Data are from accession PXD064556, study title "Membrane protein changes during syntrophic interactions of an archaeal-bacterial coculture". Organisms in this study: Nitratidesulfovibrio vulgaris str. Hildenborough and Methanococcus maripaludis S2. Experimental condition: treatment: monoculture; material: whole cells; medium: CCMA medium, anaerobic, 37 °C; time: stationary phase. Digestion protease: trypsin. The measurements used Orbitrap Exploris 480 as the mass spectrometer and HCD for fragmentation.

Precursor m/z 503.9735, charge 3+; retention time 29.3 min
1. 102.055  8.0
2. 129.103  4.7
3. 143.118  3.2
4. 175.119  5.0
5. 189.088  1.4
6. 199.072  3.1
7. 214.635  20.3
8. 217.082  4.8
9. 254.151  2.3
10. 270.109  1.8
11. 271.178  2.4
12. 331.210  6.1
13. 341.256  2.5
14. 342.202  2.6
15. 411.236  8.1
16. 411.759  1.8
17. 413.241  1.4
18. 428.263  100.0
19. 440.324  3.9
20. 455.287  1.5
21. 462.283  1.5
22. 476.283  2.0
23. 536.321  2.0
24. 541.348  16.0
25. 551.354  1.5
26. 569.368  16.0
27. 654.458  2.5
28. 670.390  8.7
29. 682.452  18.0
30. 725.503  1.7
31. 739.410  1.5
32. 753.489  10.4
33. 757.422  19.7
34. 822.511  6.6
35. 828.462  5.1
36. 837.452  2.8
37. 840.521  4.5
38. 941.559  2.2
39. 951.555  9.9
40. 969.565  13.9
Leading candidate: KVIVELASEIPGVR - confident
Modifications: none; Calculated mass: 1508.8926 Da; Precursor error: +4.0 ppm; Cleavages seen: 10 of 13; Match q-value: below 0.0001; Protein: NADP oxidoreductase, coenzyme F420-dependent (MMP1550, Q6LX04); Species: Methanococcus maripaludis; Residues whose order the peaks leave open: K1-I3, G12-V13
Annotation: 102.055 (imm E) | 175.119 (y1) | 189.088 (int. SE-CO) | 199.072 (int. SE-H2O) | 214.635 (y4++) | 217.082 (int. SE) | 254.151 (int. PGV) | 271.178 (y5++) | 331.210 (y3) | 341.256 (b3) | 342.202 (int. IVE) | 411.236 (y4-NH3) | 411.759 (b8-H2O++) | 413.241 (int. VELA) | 428.263 (y4) | 440.324 (b4) | 455.287 (int. IVEL) | 476.283 (b9-H2O++) | 541.348 (y5) | 551.354 (b5-H2O) | 569.368 (b5) | 654.458 (a6) | 670.390 (y6) | 682.452 (b6) | 739.410 (y7-H2O) | 753.489 (b7) | 757.422 (y7) | 822.511 (b8-H2O) | 828.462 (y8) | 840.521 (b8) | 951.555 (b9-H2O) | 969.565 (b9)